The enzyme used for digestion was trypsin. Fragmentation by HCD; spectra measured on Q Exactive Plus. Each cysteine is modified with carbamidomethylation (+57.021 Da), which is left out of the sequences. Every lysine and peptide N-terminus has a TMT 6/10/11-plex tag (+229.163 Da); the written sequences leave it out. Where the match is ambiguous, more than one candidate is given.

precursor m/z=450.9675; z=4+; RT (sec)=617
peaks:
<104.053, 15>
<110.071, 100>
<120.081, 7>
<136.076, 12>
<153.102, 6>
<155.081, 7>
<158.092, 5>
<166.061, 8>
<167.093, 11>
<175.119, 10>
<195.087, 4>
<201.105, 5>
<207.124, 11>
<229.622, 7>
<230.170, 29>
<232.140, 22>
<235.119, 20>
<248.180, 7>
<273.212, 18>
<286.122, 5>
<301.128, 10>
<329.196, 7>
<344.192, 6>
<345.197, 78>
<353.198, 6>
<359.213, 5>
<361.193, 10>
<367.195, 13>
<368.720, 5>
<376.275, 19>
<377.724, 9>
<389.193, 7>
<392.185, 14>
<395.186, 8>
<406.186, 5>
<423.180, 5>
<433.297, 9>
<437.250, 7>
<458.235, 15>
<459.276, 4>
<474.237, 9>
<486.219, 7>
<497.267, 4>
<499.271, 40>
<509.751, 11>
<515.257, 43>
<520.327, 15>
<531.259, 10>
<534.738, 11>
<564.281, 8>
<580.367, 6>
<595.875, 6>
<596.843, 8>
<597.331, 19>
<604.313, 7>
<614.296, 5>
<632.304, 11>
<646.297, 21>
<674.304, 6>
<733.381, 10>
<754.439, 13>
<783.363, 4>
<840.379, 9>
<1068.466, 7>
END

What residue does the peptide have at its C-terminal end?
The residue is arginine (R).

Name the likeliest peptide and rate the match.
DPGPHPMGHMGPEGR
Certainty: 0.99
Other candidates: n/a

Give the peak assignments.
mz,ion
104.05,imm. M
110.07,imm. H
155.08,internal PG
158.09,y1-NH3
167.09,internal GH-CO
175.12,y1
195.09,internal GH
207.12,internal PH-CO
229.62,y4++
230.17,intact tag
232.14,y2
235.12,internal PH
286.12,internal PMG
345.20,b1
367.20,b5++
389.19,internal PGPH
392.19,y7++
423.18,internal HPMG
458.24,y4
499.27,b3
509.75,b8++
515.26,y5
534.74,y10++
646.30,y6
733.38,b5
783.36,y7
840.38,y8
1068.47,y10

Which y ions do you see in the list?
y1, y2, y4, y5, y6, y7, y8 and y10.

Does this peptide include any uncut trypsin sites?
No.

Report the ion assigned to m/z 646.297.
Ion y6 is the peak at m/z 646.297: the last 6 residues (MGPEGR), charge 1+.

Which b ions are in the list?
b1, b3, b5 and b8.